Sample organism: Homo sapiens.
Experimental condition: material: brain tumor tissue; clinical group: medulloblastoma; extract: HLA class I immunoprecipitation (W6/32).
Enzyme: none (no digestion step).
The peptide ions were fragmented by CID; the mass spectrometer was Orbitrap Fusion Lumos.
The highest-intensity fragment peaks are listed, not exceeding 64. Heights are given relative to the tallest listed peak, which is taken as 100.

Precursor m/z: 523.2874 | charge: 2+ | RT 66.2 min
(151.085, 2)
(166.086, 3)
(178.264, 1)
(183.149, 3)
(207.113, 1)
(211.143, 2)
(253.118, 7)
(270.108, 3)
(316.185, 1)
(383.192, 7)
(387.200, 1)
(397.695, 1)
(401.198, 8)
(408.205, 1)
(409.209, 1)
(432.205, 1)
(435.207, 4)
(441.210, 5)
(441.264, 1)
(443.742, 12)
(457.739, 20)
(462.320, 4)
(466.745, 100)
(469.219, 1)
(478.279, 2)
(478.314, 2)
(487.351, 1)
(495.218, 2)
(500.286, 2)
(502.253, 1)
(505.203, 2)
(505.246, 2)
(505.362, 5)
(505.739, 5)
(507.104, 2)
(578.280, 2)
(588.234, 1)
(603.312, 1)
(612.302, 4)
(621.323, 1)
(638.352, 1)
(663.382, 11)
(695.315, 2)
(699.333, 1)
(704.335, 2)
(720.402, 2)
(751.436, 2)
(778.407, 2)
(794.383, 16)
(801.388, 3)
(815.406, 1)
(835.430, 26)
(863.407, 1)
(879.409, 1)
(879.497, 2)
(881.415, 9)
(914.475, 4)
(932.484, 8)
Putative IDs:
  LPGDFREVL, 99%
Mods: none
Chemical formula: C48H76N12O14
Stretches of unproven order: F5-E7
Marked peaks: 183.15 a2; 211.14 b2; 270.11 int PGD; 383.19 b4; 408.21 b7++; 409.21 y7-H2O++; 457.74 b8++; 466.75 y8++; 663.38 y5; 778.41 y6; 815.41 b7; 835.43 y7; 914.48 b8; 932.48 y8
Likely interfering peptide: HPSFPEVSF, 2+, precursor 523.75. Ions: 166.09 y1; 253.12 y2; 469.22 b4; 578.28 y5; 695.32 b6; 794.38 b7; 881.42 b8